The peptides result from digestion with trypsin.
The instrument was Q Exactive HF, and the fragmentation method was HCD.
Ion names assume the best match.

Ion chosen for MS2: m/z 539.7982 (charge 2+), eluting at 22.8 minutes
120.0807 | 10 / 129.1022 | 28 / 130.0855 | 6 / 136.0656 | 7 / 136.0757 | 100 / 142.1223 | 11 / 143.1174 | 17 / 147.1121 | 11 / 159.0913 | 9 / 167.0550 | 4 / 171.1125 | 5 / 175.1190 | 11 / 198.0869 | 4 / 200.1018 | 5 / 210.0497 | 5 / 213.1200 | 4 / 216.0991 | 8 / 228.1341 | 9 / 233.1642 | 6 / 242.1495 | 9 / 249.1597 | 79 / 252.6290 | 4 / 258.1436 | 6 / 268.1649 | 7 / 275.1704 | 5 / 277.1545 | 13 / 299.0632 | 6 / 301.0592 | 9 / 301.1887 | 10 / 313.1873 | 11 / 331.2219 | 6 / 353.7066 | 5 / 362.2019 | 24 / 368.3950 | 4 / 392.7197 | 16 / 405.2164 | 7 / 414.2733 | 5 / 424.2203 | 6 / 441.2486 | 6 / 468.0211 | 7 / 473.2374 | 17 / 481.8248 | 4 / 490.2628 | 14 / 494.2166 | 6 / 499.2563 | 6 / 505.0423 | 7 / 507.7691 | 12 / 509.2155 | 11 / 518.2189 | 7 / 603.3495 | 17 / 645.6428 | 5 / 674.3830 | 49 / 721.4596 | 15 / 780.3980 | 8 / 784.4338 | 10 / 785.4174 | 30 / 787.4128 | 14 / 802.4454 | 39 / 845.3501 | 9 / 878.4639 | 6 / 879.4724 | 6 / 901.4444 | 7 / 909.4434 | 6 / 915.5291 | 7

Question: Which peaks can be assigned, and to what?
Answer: y_1+ 147.11, y_2+ 275.17, y_3+ 362.20, y_4+ 490.26, y_5+ 603.35, y_6+ 674.38, y_7+ 802.45, y_8+ 915.53, b_2+ 277.15, b_3+ 405.22, y_1-H2O+ 129.10, y_1-NH3+ 130.09, y_2-NH3+ 258.14, y_4-NH3+ 473.24, y_7-H2O+ 784.43, y_7-NH3+ 785.42, y_7-H2O++ 392.72, b_7-NH3+ 787.41, a_2+ 249.16, int(QS-H2O) 198.09, int(QA) 200.10, int(QS) 216.10, int(LQ) 242.15, int(LQA) 313.19, int(QAIQ) 441.25, imm(Y) 136.08

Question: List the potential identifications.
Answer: YLQAIQSQK
Match probability: 99%

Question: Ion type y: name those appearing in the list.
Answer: y1, y2, y3, y4, y5, y6, y7 and y8.

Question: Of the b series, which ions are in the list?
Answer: b2 and b3.

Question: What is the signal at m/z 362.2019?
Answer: The peak at m/z 362.2019 is y_3+: the last 3 residues (SQK), charge 1+.

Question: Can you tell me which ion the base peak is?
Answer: Assignment for m/z 136.0757: imm(Y), i.e. the immonium ion of tyrosine.